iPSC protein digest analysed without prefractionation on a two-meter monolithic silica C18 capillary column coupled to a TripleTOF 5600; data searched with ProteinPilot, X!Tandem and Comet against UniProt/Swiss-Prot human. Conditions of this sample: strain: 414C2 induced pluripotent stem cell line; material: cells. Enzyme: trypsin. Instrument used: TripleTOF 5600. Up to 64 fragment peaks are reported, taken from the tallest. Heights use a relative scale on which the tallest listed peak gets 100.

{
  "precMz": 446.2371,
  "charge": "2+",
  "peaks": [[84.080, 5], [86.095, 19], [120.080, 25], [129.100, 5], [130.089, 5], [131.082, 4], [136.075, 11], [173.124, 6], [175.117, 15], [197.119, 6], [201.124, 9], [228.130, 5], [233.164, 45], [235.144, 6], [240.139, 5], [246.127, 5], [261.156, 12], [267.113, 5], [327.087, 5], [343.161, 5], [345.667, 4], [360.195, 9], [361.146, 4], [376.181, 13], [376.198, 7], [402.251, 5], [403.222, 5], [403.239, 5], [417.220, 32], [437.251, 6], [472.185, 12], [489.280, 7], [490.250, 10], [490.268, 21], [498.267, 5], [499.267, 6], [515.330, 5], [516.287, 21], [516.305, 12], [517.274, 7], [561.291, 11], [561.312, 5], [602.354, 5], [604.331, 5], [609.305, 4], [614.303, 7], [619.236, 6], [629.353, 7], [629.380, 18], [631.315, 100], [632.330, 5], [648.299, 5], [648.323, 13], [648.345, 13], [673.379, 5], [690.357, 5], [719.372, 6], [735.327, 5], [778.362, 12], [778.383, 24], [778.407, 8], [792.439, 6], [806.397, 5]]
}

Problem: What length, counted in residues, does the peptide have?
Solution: Residue count: 8.

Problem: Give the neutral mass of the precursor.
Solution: The calculation (m/z − 1.00728) × 2 returns 890.460 Da.

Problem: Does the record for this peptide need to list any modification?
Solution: Nope.

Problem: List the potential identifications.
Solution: LFDVGGQR, 0.99

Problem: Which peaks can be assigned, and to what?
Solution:
86.095	L/I immonium
120.080	F immonium
175.117	y1
233.164	a2
261.156	b2
360.195	y3
376.181	b3
417.220	y4
499.267	y5-17
516.287	y5
631.315	y6
778.383	y7

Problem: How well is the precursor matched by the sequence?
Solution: Theory gives m/z 446.2378; the error is then -1.5 ppm.

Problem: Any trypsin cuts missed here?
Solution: It has none.